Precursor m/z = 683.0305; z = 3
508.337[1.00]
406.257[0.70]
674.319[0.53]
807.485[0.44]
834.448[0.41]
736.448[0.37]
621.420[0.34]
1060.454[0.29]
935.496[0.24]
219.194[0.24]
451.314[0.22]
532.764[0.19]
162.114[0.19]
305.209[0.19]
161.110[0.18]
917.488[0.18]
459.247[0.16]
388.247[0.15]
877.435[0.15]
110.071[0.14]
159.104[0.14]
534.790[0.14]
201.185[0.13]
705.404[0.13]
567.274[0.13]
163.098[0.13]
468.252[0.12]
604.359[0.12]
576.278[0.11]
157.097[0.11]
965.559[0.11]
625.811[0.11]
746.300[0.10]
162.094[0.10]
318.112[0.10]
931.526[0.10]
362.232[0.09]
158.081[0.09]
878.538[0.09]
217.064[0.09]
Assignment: (+304.21)-TPTTETM(+15.99)SAADIGK(+304.21)
Match confidence: firm, 99%
PTMs: an iTRAQ 8-plex tag on the N-terminus, oxidation on M7 and an iTRAQ 8-plex tag on K14 | Elemental formula: C72[13C]14H147N21[15N]2O31S | Theoretical neutral mass: 2046.0764 Da | Explained intensity: 52% | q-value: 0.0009 | Protein's organism: Phaeodactylum tricornutum | Precursor neutral mass: 2046.070 Da
Fragment matches:
508.337[1.00] (y2)
406.257[0.70] (b1)
674.319[0.53] (?)
807.485[0.44] (y5)
834.448[0.41] (b5)
736.448[0.37] (y4)
621.420[0.34] (y3)
1060.454[0.29] (?)
935.496[0.24] (b6)
219.194[0.24] (?)
451.314[0.22] (y1)
532.764[0.19] (?)
162.114[0.19] (?)
305.209[0.19] (intact tag)
161.110[0.18] (?)
917.488[0.18] (b6-H2O)
459.247[0.16] (?)
388.247[0.15] (?)
877.435[0.15] (?)
110.071[0.14] (?)
159.104[0.14] (?)
534.790[0.14] (?)
201.185[0.13] (?)
705.404[0.13] (b4)
567.274[0.13] (?)
163.098[0.13] (?)
468.252[0.12] (?)
604.359[0.12] (b3)
576.278[0.11] (?)
157.097[0.11] (?)
965.559[0.11] (y7)
625.811[0.11] (?)
746.300[0.10] (?)
162.094[0.10] (?)
318.112[0.10] (?)
931.526[0.10] (?)
362.232[0.09] (?)
158.081[0.09] (?)
878.538[0.09] (?)
217.064[0.09] (?)

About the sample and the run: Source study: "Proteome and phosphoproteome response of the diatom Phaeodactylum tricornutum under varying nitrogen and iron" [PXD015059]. Taxon: Phaeodactylum tricornutum. The sample: material: cells. Proteins were digested with trypsin. The mass spectrometer used for acquisition was LTQ Orbitrap Velos.